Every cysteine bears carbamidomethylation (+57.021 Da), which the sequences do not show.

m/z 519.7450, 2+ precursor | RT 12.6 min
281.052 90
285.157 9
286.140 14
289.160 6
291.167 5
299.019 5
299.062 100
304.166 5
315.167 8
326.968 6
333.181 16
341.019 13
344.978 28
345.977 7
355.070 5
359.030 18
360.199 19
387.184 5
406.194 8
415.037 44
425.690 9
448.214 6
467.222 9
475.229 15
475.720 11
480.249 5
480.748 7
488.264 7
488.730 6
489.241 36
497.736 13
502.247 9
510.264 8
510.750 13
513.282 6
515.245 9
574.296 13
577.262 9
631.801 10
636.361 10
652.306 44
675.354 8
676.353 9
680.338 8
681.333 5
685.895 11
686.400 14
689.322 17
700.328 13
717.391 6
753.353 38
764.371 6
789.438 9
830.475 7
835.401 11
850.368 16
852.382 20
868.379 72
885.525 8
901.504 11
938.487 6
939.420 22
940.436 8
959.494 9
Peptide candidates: {"GLDTYEANR": "high"}
PTMs: none
Formula: C43H67N13O17
Calculated mass: 1037.4778 Da
Matched intensity: 26%
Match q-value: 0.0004
Protein's organism: Myxococcus xanthus
Peak annotations: 286.140 is b3, 289.160 is y2, 360.199 is y3, 387.184 is b4, 425.690 is y7-H2O²⁺, 489.241 is y4, 652.306 is y5, 753.353 is y6, 850.368 is y7-H2O, 868.379 is y7

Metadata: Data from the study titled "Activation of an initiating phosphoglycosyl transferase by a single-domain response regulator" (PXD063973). The biological material was derived from Myxococcus xanthus DK 1622. Enzyme used for proteolysis: trypsin. Measured on Orbitrap Exploris 480 (HCD).